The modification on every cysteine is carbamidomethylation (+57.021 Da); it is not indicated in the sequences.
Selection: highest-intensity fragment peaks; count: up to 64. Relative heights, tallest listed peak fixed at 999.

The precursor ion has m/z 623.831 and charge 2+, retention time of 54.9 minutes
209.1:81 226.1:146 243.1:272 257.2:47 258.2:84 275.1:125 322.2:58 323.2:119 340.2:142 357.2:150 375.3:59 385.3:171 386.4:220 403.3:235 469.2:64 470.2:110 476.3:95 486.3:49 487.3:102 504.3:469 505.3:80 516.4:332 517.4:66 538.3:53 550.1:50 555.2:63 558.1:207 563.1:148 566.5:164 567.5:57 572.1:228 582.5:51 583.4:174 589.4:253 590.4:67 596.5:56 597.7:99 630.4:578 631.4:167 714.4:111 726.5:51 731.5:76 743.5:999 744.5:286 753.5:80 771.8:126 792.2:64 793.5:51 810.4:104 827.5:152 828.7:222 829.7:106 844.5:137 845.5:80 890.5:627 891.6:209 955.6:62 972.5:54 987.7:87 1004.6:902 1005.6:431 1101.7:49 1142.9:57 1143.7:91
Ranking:
* NQNFINLQQK [very strong]
Protein match: Elongation factor Ts (tsf, Q601Z2)
Protein positions: 87-96
Neutral mass: 1245.647 Da
Order not fixed by the main ion series: N1-Q2, Q9-K10
Ions assigned:
209.1 81 unknown
226.1 146 b2-NH3
243.1 272 b2
257.2 47 y2-H2O
258.2 84 y2-NH3
275.1 125 y2
322.2 58 unknown
323.2 119 unknown
340.2 142 b3-NH3
357.2 150 b3
375.3 59 unknown
385.3 171 y3-H2O
386.4 220 unknown
403.3 235 y3
469.2 64 unknown
470.2 110 unknown
476.3 95 a4
486.3 49 b4-H2O
487.3 102 b4-NH3
504.3 469 b4
505.3 80 b4 13C
516.4 332 y4
517.4 66 y4 13C
538.3 53 unknown
550.1 50 unknown
555.2 63 unknown
558.1 207 unknown
563.1 148 unknown
566.5 164 unknown
567.5 57 unknown
572.1 228 unknown
582.5 51 unknown
583.4 174 unknown
589.4 253 a5
590.4 67 unknown
596.5 56 unknown
597.7 99 unknown
630.4 578 y5
631.4 167 y5 13C
714.4 111 b6-NH3
726.5 51 y6-NH3
731.5 76 b6
743.5 999 y6
744.5 286 y6 13C
753.5 80 unknown
771.8 126 unknown
792.2 64 unknown
793.5 51 unknown
810.4 104 unknown
827.5 152 b7-NH3
828.7 222 unknown
829.7 106 unknown
844.5 137 b7
845.5 80 b7 13C
890.5 627 y7
891.6 209 y7 13C
955.6 62 b8-NH3
972.5 54 b8
987.7 87 unknown
1004.6 902 y8
1005.6 431 y8 13C
1101.7 49 unknown
1142.9 57 unknown
1143.7 91 unknown

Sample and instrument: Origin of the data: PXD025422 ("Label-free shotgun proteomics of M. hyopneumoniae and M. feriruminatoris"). The study covers Mesomycoplasma hyopneumoniae 232 and Mycoplasma feriruminatoris. The sample: strain: 232; material: cells; medium: Hayflick medium without glucose with 0.5% sodium pyruvate; time: 48 h growth. The enzyme used for digestion was trypsin. Instrument: LTQ Orbitrap Velos, CID. Fragments were measured at unit resolution, so match them within 0.5 m/z.